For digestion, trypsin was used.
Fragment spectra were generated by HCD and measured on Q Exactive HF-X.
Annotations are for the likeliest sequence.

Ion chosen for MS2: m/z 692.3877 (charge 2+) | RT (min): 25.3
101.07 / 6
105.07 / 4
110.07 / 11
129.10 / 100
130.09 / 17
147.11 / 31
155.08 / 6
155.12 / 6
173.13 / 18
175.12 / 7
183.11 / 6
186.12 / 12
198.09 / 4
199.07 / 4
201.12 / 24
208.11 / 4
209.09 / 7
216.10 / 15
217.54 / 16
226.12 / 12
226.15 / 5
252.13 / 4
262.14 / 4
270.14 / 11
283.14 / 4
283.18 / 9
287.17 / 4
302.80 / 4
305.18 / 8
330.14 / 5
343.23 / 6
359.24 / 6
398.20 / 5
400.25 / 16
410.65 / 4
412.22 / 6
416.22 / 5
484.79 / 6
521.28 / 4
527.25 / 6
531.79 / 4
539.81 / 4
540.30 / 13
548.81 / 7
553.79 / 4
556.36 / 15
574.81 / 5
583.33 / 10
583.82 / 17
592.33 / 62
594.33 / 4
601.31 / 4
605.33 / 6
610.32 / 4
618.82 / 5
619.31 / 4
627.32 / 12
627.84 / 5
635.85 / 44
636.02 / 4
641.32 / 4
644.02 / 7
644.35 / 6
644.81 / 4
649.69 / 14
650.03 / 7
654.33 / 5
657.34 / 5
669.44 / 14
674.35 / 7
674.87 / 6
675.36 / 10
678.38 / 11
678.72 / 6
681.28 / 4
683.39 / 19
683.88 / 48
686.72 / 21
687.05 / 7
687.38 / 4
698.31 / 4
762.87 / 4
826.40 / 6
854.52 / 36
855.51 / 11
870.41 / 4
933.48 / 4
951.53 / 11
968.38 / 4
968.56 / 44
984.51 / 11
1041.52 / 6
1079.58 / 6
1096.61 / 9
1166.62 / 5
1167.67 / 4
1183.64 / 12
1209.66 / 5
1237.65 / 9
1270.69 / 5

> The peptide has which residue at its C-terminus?
Lysine [K].

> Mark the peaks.
147.11 y1
343.23 y3
400.25 y4
556.36 y5
669.44 y6
854.52 y8
968.56 y9
484.79 y9^2
1096.61 y10
548.81 y10^2
1183.64 y11
592.33 y11^2
1270.69 y12
635.85 y12^2
201.12 b2
416.22 b4
984.51 b9
521.28 b10^2
1237.65 b12
129.10 y1-18
130.09 y1-17
951.53 y9-17
1079.58 y10-17
540.30 y10-17^2
1166.62 y11-17
583.33 y11-18^2
583.82 y11-17^2
627.32 y12-17^2
183.11 b2-18
270.14 b3-18
398.20 b4-18
698.31 b7-17
610.32 b12-18^2
173.13 a2
683.39 parent-18^2
683.88 parent-17^2
155.08 int. GP
198.09 int. SQ-18
216.10 int. SQ
330.14 int. SQN
101.07 imm. Q

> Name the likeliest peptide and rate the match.
LSSQNGQLRGPVK - almost certain

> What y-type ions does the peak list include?
y1, y3, y4, y5, y6, y8, y9, y10, y11 and y12.

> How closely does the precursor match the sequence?
The expected m/z is 692.3888, making the error -1.6 ppm.